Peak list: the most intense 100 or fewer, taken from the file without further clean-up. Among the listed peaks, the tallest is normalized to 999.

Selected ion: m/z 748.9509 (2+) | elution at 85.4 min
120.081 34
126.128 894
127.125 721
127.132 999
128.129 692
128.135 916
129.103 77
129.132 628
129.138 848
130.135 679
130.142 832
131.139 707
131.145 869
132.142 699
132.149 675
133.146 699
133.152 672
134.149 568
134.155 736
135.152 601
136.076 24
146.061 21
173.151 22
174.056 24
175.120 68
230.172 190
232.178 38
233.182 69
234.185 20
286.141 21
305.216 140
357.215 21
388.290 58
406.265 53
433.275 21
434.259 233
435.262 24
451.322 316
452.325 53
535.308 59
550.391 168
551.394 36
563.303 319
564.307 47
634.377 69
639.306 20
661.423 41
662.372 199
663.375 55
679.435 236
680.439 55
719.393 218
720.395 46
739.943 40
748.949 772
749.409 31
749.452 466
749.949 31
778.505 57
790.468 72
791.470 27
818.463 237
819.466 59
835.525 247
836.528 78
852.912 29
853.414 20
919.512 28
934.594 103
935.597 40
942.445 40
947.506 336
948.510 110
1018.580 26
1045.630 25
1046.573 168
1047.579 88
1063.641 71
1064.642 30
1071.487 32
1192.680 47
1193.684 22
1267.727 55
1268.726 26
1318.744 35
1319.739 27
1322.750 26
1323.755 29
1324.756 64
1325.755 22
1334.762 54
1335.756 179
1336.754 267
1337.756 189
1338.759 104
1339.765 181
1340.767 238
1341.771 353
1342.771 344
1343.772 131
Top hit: (tmtpro)-EEVGVEVK(tmtpro)
Certainty: 99%
Other contenders: none close
Modifications: a TMTpro tag on the N-terminus and a TMTpro tag on K8 | Elemental formula: C54[13C]14H115N11[15N]4O21 | Calculated monoisotopic mass: 1495.8743 Da | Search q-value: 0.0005 | Source protein: F-box only protein 21 (Fbxo21, Q8VDH1) | Position in protein: 484-491 | Observed mass: 1495.887 Da | Residues the ladder does not order: none
Fragment annotation:
126.128 reporter
127.125 reporter
127.132 reporter
128.129 reporter
128.135 reporter
129.132 reporter
129.138 reporter
130.135 reporter
130.142 reporter
131.139 reporter
131.145 reporter
132.142 reporter
132.149 reporter
133.146 reporter
133.152 reporter
134.149 reporter
134.155 reporter
135.152 reporter
286.141 internal EVG
305.216 whole tag
406.265 a1+
434.259 b1+
435.262 b1+ iso1
451.322 y1+
452.325 y1+ iso1
535.308 a2+
550.391 y2+
551.394 y2+ iso1
563.303 b2+
564.307 b2+ iso1
634.377 a3+
661.423 y3-H2O+
662.372 b3+
663.375 b3+ iso1
679.435 y3+
680.439 y3+ iso1
719.393 b4+
720.395 b4+ iso1
739.943 precursor-H2O++
748.949 precursor++
749.452 precursor++ iso1
749.949 precursor++ iso2
778.505 y4+
790.468 a5+
791.470 a5+ iso1
818.463 b5+
819.466 b5+ iso1
835.525 y5+
836.528 y5+ iso1
919.512 a6+
934.594 y6+
935.597 y6+ iso1
947.506 b6+
948.510 b6+ iso1
1018.580 a7+
1045.630 y7-H2O+
1046.573 b7+
1047.579 b7+ iso1
1063.641 y7+
1064.642 y7+ iso1

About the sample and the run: Organism(s): Mus musculus. Experimental condition: run type: fraction series; material: hippocampus; fraction: 27. Digestion enzyme: trypsin. For these measurements the instrument was Orbitrap Exploris 480 and fragmentation was done by HCD.